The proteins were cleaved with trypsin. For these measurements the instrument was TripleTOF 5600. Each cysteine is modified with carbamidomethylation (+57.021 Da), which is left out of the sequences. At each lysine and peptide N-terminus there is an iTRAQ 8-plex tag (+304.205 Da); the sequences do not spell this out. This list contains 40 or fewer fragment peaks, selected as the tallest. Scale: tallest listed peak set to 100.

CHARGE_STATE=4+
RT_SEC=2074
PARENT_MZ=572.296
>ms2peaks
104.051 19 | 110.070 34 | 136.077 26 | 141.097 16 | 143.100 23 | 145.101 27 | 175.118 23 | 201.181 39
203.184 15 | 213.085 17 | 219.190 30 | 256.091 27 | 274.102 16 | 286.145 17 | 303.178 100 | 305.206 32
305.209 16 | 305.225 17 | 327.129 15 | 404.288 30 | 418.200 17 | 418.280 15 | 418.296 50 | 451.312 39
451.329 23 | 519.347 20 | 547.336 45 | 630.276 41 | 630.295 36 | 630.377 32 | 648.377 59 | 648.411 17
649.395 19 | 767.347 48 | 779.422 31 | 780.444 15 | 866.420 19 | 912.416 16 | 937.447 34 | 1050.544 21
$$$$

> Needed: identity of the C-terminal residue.
Arginine, symbol R.

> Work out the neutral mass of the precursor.
Multiplying (m/z − 1.00728) by 4 gives a neutral mass of 2285.155 Da.

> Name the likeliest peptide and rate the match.
IETMLGDTAIAVHPDDQR
Probability: 99%

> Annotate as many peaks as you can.
Imm-M	104.051
Imm-H	110.070
y1	175.118
int(PD)	213.085
int(GDT-H2O)	256.091
int(GDT)	274.102
y2	303.178
y3	418.200
b1	418.296
a2	519.347
b2	547.336
y5	630.276
b3-H2O	630.377
b3	648.377
y6	767.347
b4	779.422
y7	866.420
y8	937.447
y9	1050.544

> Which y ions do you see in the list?
y1, y2, y3, y5, y6, y7, y8 and y9.

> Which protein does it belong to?
Valine--tRNA ligase, mitochondrial (Ahy_A10g047195, A0A445B1V1), residues 322 to 339 (not unique: other genes encoding it, 1).

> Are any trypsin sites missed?
None present.

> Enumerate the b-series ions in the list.
b1, b2, b3 and b4.